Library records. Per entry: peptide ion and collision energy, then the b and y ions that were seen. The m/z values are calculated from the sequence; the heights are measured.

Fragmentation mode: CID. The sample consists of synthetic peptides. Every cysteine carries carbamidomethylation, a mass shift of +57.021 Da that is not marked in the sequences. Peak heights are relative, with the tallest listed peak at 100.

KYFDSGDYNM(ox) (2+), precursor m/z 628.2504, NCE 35
• 280.10,47.3% [y2]
• 292.17,11.8% [b2]
• 321.15,0.4% [b5(2+)]
• 407.17,0.8% [b7(2+)]
• 439.23,51.1% [b3]
• 443.16,42.0% [y3]
• 488.71,3.5% [b8(2+)]
• 545.73,28.9% [b9(2+)]
• 554.26,70.2% [b4]
• 558.19,12.3% [y4]
• 615.21,28.4% [y5]
• 641.29,28.0% [b5]
• 698.31,17.0% [b6]
• 702.24,47.6% [y6]
• 813.34,65.4% [b7]
• 817.27,56.1% [y7]
• 964.34,21.1% [y8]
• 976.40,84.1% [b8]
• 1090.45,100.0% [b9]
• 1127.40,1.6% [y9]

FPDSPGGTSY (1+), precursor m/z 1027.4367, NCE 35
• 360.16,1.1% [b3]
• 370.16,0.5% [y3]
• 427.18,0.5% [y4]
• 447.19,3.2% [b4]
• 484.20,1.4% [y5]
• 544.24,2.1% [b5]
• 581.26,100.0% [y6]
• 601.26,4.2% [b6]
• 658.28,5.0% [b7]
• 668.29,26.3% [y7]
• 759.33,13.0% [b8]
• 783.32,1.7% [y8]
• 846.36,12.7% [b9]
• 880.37,15.8% [y9]

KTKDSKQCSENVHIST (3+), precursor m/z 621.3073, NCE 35
• 179.63,0.1% [b3(2+)]
• 207.10,2.1% [y2]
• 229.12,0.5% [y4(2+)]
• 230.15,1.9% [b2]
• 237.14,0.4% [b4(2+)]
• 320.18,1.9% [y3]
• 335.68,0.8% [y6(2+)]
• 358.24,1.4% [b3]
• 400.20,2.9% [y7(2+)]
• 408.73,2.4% [b7(2+)]
• 443.72,0.8% [y8(2+)]
• 457.24,5.9% [y4]
• 473.27,8.9% [b4]
• 488.75,4.7% [b8(2+)]
• 523.73,4.0% [y9(2+)]
• 532.26,5.1% [b9(2+)]
• 556.31,4.1% [y5]
• 560.30,4.7% [b5]
• 587.76,15.7% [y10(2+)]
• 596.78,9.3% [b10(2+)]
• 653.81,3.0% [b11(2+)]
• 670.35,5.0% [y6]
• 688.40,7.4% [b6]
• 695.33,22.1% [y12(2+)]
• 703.34,37.6% [b12(2+)]
• 752.84,9.9% [y13(2+)]
• 771.87,100.0% [b13(2+)]
• 799.39,5.6% [y7]
• 816.46,9.5% [b7]
• 816.89,9.5% [y14(2+)]
• 828.41,52.9% [b14(2+)]
• 867.41,43.7% [y15(2+)]
• 871.93,10.1% [b15(2+)]
• 886.43,3.4% [y8]
• 976.49,1.0% [b8]
• 1046.46,2.4% [y9]
• 1063.52,0.3% [b9]
• 1174.52,0.6% [y10]
• 1192.56,0.3% [b10]
• 1306.61,0.1% [b11]
• 1389.64,0.3% [y12]
• 1405.67,0.2% [b12]

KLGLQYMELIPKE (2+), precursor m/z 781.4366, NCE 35
• 242.19,0.4% [b2]
• 276.16,3.0% [y2]
• 299.21,0.3% [b3]
• 352.21,0.1% [b6(2+)]
• 373.21,36.8% [y3]
• 412.29,0.8% [b4]
• 430.23,0.1% [y7(2+)]
• 486.29,2.6% [y4]
• 538.79,0.4% [b9(2+)]
• 540.35,0.9% [b5]
• 595.34,0.2% [b10(2+)]
• 599.38,2.3% [y5]
• 632.34,0.3% [y10(2+)]
• 703.41,1.6% [b6]
• 707.91,3.1% [b12(2+)]
• 717.39,1.7% [y12(2+)]
• 728.42,1.4% [y6]
• 834.45,1.9% [b7]
• 859.46,1.7% [y7]
• 963.50,4.9% [b8]
• 1022.52,3.1% [y8]
• 1076.58,7.9% [b9]
• 1150.58,2.1% [y9]
• 1189.66,100.0% [b10]
• 1263.67,0.5% [y10]
• 1286.72,1.9% [b11]
• 1320.69,3.8% [y11]
• 1414.81,0.2% [b12]
• 1433.77,2.7% [y12]

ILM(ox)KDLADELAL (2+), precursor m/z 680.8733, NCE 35
• 203.14,3.3% [y2]
• 227.18,1.9% [b2]
• 316.22,3.6% [y3]
• 374.21,3.9% [b3]
• 401.23,0.6% [b7(2+)]
• 445.27,4.1% [y4]
• 458.74,3.1% [b8(2+)]
• 494.27,1.3% [y9(2+)]
• 502.31,5.3% [b4]
• 523.27,15.4% [b9(2+)]
• 560.29,7.4% [y5]
• 567.79,2.9% [y10(2+)]
• 579.81,59.0% [b10(2+)]
• 615.33,100.0% [b11(2+)]
• 617.33,5.6% [b5]
• 624.33,13.0% [y11(2+)]
• 631.33,11.2% [y6]
• 730.42,14.3% [b6]
• 744.41,2.2% [y7]
• 801.45,20.8% [b7]
• 859.44,2.0% [y8]
• 916.48,11.4% [b8]
• 987.54,3.9% [y9]
• 1045.52,16.0% [b9]
• 1134.57,4.0% [y10]
• 1158.61,17.9% [b10]
• 1229.64,7.3% [b11]
• 1247.66,0.3% [y11]